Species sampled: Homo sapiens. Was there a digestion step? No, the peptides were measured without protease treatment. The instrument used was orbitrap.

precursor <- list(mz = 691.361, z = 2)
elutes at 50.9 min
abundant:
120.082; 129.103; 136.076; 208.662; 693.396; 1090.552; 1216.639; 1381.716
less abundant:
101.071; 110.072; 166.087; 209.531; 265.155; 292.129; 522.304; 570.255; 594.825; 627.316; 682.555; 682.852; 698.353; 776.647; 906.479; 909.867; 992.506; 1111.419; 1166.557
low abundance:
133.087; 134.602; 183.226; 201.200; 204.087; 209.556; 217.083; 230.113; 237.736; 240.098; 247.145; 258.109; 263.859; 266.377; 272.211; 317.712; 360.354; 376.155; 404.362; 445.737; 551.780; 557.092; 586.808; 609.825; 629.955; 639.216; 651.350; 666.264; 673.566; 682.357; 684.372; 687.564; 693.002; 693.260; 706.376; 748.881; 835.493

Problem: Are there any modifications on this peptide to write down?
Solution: None.

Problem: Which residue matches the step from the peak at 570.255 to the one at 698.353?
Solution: The two peaks differ by 128.098; this matches lysine (K), residue mass 128.095.

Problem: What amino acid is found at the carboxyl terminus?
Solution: F, phenylalanine.

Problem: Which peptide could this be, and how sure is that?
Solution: KYYDKKYQVF
Reliability: very high, 99%

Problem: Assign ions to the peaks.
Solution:
101.071  imm(Q)
120.082  imm(F)
136.076  imm(Y)
166.087  y1
247.145  y2-H2O
265.155  y2
570.255  b4
627.316  y9^2
682.357  precursor-H2O^2
682.852  precursor-NH3^2
684.372  y5
698.353  b5
1090.552  y8
1216.639  b9
1381.716  precursor

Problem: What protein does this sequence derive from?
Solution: FGGY carbohydrate kinase domain-containing protein (FGGY, Q96C11), residues 525 to 534.